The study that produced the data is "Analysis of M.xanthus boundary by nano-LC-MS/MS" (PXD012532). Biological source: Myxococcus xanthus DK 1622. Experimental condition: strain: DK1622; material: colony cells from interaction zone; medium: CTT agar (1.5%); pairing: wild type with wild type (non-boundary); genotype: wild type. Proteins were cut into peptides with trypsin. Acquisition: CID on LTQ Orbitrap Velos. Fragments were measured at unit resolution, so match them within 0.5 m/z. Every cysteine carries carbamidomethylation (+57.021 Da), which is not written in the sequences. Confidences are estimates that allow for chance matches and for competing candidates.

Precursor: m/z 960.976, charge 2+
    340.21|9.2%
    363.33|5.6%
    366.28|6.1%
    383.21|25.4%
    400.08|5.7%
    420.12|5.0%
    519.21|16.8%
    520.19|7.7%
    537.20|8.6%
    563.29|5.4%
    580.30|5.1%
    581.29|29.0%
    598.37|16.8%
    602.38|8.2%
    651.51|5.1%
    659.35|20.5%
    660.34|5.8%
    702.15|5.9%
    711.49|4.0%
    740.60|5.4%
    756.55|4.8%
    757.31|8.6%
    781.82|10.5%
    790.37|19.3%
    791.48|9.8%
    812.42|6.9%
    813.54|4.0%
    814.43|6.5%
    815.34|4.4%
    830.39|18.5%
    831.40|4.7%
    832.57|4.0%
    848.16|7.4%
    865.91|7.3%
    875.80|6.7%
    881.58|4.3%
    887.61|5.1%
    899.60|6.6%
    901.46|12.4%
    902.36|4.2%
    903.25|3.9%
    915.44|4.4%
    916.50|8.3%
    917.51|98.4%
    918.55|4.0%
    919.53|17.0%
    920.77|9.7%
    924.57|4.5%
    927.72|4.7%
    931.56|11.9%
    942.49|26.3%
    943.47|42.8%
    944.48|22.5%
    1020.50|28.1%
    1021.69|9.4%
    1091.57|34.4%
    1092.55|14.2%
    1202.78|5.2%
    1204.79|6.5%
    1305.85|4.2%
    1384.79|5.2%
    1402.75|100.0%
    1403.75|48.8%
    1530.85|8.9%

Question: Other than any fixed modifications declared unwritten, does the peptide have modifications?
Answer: The answer is no.

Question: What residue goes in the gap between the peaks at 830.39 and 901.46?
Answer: They sit 71.07 apart, and that matches alanine (A) (residue mass 71.04).

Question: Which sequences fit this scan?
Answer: {"AVGYQPTLATEMGGLQER": 0.99}

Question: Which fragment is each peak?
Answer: 1402.75 (y13) | 1403.75 (y13 iso1) | 1091.57 (y10) | 1020.50 (y9) | 659.35 (y6) | 790.37 (y7) | 830.39 (b8) | 919.53 (y8) | 519.21 (b5) | 598.37 (b6-H2O) | 1092.55 (y10 iso1) | 901.46 (b9) | 791.48 (y7 iso1) | 1021.69 (y9 iso1) | 1530.85 (y14) | 916.50 (y17-H2O^2+) | 602.38 (y5) | 520.19 (b5 iso1) | 812.42 (b8-H2O) | 660.34 (y6 iso1) | 363.33 (a4) | 1384.79 (y13-H2O) | 831.40 (b8 iso1)

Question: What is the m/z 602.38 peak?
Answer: The signal at m/z 602.38 is annotated y5: the last 5 residues (GLQER), charge 1+.

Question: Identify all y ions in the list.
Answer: y5, y6, y7, y8, y9, y10, y13 and y14.

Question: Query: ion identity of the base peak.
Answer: Peak at m/z 1402.75, assigned y13: the last 13 residues (PTLATEMGGLQER), charge 1+.